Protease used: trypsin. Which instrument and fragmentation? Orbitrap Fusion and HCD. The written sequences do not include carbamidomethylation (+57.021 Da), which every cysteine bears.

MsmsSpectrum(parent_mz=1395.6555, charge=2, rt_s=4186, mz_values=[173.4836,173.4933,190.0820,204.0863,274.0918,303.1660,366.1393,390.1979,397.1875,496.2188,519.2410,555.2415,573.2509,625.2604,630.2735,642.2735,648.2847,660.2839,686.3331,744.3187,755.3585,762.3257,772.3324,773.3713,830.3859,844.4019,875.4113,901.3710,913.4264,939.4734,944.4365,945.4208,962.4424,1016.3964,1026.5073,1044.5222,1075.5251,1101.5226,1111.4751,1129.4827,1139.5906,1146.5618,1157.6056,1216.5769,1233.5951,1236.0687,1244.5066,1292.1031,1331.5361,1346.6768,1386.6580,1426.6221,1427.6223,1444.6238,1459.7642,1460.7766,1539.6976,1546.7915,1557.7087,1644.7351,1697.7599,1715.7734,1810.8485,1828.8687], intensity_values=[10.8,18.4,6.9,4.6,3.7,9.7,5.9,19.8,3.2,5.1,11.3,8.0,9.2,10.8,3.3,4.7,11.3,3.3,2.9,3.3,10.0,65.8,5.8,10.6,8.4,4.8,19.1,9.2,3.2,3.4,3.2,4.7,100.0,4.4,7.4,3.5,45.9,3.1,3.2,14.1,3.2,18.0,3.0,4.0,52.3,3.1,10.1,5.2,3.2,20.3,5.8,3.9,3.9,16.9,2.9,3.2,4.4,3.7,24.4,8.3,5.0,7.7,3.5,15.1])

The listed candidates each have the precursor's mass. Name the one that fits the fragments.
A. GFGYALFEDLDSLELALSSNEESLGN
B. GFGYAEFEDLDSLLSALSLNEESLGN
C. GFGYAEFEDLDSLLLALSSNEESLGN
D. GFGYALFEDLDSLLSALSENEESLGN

Answer B: GFGYAEFEDLDSLLSALSLNEESLGN.

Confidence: 99%
Ions assigned:
190.0820: y2
303.1660: y3
390.1979: y4
496.2188: b5
519.2410: y5
625.2604: b6
630.2735: y6-H2O
648.2847: y6
744.3187: y7-H2O
762.3257: y7
772.3324: b7
875.4113: y8
901.3710: b8
944.4365: y9-H2O
945.4208: y9-NH3
962.4424: y9
1016.3964: b9
1075.5251: y10
1111.4751: b10-H2O
1129.4827: b10
1146.5618: y11
1216.5769: y12-NH3
1233.5951: y12
1244.5066: b11
1331.5361: b12
1346.6768: y13
1386.6580: prec-H2O²⁺
1426.6221: b13-H2O
1427.6223: b13-H2O 13C
1444.6238: b13
1459.7642: y14
1460.7766: y14 13C
1539.6976: b14-H2O
1546.7915: y15
1557.7087: b14
1644.7351: b15
1697.7599: b16-H2O
1715.7734: b16
1810.8485: b17-H2O
1828.8687: b17